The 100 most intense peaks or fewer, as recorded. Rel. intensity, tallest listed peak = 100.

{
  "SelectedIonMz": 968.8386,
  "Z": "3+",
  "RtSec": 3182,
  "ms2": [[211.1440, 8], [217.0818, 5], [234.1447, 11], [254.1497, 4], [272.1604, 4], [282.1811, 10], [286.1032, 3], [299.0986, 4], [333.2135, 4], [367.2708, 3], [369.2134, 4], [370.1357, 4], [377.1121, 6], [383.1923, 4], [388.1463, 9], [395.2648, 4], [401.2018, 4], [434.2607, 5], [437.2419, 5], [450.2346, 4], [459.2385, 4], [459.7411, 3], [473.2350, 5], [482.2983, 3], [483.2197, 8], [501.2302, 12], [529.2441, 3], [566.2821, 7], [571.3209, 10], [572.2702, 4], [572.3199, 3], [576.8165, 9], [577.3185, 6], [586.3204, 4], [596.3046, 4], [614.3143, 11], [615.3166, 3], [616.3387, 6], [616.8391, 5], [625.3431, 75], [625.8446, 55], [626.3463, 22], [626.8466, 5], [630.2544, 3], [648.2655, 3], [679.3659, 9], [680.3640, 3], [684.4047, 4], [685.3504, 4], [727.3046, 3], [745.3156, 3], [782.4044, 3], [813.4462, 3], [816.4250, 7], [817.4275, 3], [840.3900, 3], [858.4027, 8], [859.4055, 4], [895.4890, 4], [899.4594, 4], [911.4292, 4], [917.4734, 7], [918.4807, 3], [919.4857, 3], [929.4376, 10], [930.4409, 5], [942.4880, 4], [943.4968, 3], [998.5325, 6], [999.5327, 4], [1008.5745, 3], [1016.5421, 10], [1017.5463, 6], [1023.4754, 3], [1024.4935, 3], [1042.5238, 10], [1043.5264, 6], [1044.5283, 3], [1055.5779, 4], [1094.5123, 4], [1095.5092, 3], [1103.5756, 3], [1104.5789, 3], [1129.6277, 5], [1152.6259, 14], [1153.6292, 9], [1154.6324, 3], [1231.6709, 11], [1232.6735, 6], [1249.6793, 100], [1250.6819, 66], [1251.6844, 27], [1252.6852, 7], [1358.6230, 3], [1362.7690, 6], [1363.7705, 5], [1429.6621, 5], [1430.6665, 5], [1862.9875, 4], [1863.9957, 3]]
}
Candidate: ALSEC[Carbamidomethyl]SPLAIN[Deamidated]GSGALLPPLEEIHTVSK - 90%
Elemental formula: C127H210N32O43S; Theoretical neutral mass: 2903.4950 Da; Mass error: -0.4 ppm; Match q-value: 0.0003; Protein: NAD-dependent malic enzyme (maeA, B6EK11); Protein positions: 490-517; Taxon: Aliivibrio salmonicida; Measured neutral mass: 2903.494 Da; Residues the ladder does not order: A1-S3, C5-S6, N11-G14, S27-K28
Ions assigned: 234.1447 -> y2, 333.2135 -> y3, 434.2607 -> y4, 571.3209 -> y5, 684.4047 -> y6, 813.4462 -> y7, 942.4880 -> y8, 1055.5779 -> y9, 1152.6259 -> y10, 576.8165 -> y10^2, 1249.6793 -> y11, 625.3431 -> y11^2, 1362.7690 -> y12, 1862.9875 -> y18, 272.1604 -> b3, 401.2018 -> b4, 648.2655 -> b6, 745.3156 -> b7, 858.4027 -> b8, 929.4376 -> b9, 1042.5238 -> b10, 1358.6230 -> b14, 1429.6621 -> b15, 1231.6709 -> y11-H2O, 616.3387 -> y11-H2O^2, 254.1497 -> b3-H2O, 383.1923 -> b4-H2O, 630.2544 -> b6-H2O, 727.3046 -> b7-H2O, 840.3900 -> b8-H2O, 911.4292 -> b9-H2O, 211.1440 -> internal PL, 217.0818 -> internal SE, 282.1811 -> internal PLA, 369.2134 -> internal SPLA, 377.1121 -> internal SEC[Carbamidomethyl], 395.2648 -> internal PLAI, 437.2419 -> internal PPLE, 566.2821 -> internal PPLEE, 679.3659 -> internal PPLEEI, 572.3199 -> y5 13C, 577.3185 -> y10^2 13C, 616.8391 -> y11-H2O^2 13C, 625.8446 -> y11^2 13C, 626.3463 -> y11^2 13C2, 626.8466 -> y11^2 13C3, 680.3640 -> internal PPLEEI 13C, 859.4055 -> b8 13C, 930.4409 -> b9 13C, 943.4968 -> y8 13C, 1043.5264 -> b10 13C, 1044.5283 -> b10 13C2, 1153.6292 -> y10 13C, 1154.6324 -> y10 13C2, 1232.6735 -> y11-H2O 13C, 1250.6819 -> y11 13C, 1251.6844 -> y11 13C2, 1252.6852 -> y11 13C3, 1363.7705 -> y12 13C, 1430.6665 -> b15 13C, 1863.9957 -> y18 13C

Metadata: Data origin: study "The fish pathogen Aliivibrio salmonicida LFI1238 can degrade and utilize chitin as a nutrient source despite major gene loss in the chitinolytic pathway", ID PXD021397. Origin (species): Aliivibrio salmonicida LFI1238. The sample: strain: LFI1238; medium: minimal medium with 1% beta-chitin as sole carbon source; time: mid-exponential phase. Proteins were cut into peptides with trypsin. Fragment spectra were generated by HCD and measured on Q Exactive.